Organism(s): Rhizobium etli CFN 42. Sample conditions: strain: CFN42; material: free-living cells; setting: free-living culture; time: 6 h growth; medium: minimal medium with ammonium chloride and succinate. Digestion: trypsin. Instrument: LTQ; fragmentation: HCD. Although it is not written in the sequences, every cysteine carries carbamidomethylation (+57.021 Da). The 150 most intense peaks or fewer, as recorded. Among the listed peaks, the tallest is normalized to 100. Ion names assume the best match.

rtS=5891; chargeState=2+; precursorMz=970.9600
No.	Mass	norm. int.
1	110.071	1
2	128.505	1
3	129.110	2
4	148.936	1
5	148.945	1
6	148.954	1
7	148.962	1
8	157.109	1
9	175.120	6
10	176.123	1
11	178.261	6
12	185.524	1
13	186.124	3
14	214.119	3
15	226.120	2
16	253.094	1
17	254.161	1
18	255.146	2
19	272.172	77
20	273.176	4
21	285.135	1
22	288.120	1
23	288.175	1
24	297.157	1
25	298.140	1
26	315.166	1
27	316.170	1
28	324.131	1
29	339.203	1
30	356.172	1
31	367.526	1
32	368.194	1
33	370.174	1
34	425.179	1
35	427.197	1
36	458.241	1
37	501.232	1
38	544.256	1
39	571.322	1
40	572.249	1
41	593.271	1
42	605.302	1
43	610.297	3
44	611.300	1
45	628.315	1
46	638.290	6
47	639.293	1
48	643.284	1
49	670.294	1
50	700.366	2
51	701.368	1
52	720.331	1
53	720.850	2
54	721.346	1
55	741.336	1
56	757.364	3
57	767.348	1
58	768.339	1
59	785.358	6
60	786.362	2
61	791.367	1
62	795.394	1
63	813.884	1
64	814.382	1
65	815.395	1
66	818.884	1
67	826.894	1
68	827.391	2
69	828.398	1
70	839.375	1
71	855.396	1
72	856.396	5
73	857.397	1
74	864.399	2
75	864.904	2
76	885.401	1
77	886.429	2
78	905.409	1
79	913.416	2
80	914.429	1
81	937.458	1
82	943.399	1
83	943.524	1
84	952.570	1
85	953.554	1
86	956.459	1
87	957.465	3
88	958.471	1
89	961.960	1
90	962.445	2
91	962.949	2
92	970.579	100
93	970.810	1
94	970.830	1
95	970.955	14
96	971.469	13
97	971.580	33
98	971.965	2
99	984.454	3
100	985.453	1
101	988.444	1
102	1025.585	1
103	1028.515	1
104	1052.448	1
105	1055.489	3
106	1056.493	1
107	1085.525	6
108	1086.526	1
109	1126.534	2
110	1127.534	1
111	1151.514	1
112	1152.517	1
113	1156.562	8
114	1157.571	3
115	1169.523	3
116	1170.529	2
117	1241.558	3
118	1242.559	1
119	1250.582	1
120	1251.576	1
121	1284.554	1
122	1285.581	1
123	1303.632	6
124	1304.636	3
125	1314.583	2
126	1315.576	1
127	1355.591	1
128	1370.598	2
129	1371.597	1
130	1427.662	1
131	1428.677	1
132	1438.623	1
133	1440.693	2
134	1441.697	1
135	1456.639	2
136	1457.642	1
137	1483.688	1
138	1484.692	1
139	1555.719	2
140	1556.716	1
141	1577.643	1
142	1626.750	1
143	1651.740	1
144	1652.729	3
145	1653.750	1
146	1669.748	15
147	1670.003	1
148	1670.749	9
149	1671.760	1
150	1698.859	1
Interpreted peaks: y2 (272.172); b17 (1669.748); precursor^2 (970.955); b17 13C (1670.749); y12 (1156.562); y1 (175.120); y13 (1303.632); b7 (785.358); y11 (1085.525); b6 (638.290); b8 (856.396); y2 13C (273.176); a6 (610.297); a2 (186.124); b10 (984.454); y12 13C (1157.571); b2 (214.119); a7 (757.364); y9 (957.465); y13 13C (1304.636); b13 (1241.558); b17-17 (1652.729); b11 (1055.489); y6 (700.366); precursor-17^2 (962.445); b14 (1370.598); y17^2 (864.399); y15 (1555.719); y2-17 (255.146); b9 (913.416); y17^2 13C (864.904); b7 13C (786.362); y14 (1440.693); y14^2 (720.850); y8 (886.429); b12 (1126.534); precursor-17^2 13C (962.949); y11 13C (1086.526); b8 13C (857.397); Imm-H (110.071); b10 13C (985.453); precursor-18^2 (961.960); b5 (501.232); y15 13C (1556.716); y2-18 (254.161); b6 13C (639.293); b13 13C (1242.559); b17 13C2 (1671.760); b3 (315.166); b11 13C (1056.493); b17-18 (1651.740); b15 (1483.688); y5 (571.322); HF internal (285.135); b7-17 (768.339); b3-18 (297.157); b14 13C (1371.597); b4-18 (368.194); a10 (956.459); y14^2 13C (721.346); y3-17 (370.174); DH internal (253.094); y14 13C (1441.697); b7-18 (767.348); y7 (815.395); b12 13C (1127.534); b15 13C (1484.692); y6 13C (701.368); y9 13C (958.471); b8-17 (839.375); a6 13C (611.300); y4 (458.241); HFA internal (356.172); ADH internal (324.131); a8 (828.398); TADH internal (425.179); y16 (1626.750); y1 13C (176.123); TAD internal (288.120); y16^2 13C (814.382); y1-18 (157.109); b3-17 (298.140); y17-18^2 (855.396); y16^2 (813.884); b3 13C (316.170)
Sequences that fit:
1. NVTADHFAGAAADEIADPR | 0.99
Modified residues: none; Molecular formula: C82H125N25O30; Calculated monoisotopic mass: 1939.9024 Da; Mass error: +1.6 ppm; Matched intensity: 56%; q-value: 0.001; Protein's organism: Rhizobium etli; Precursor neutral mass: 1939.905 Da; Residues the ladder does not order: N1-V2, A16-D17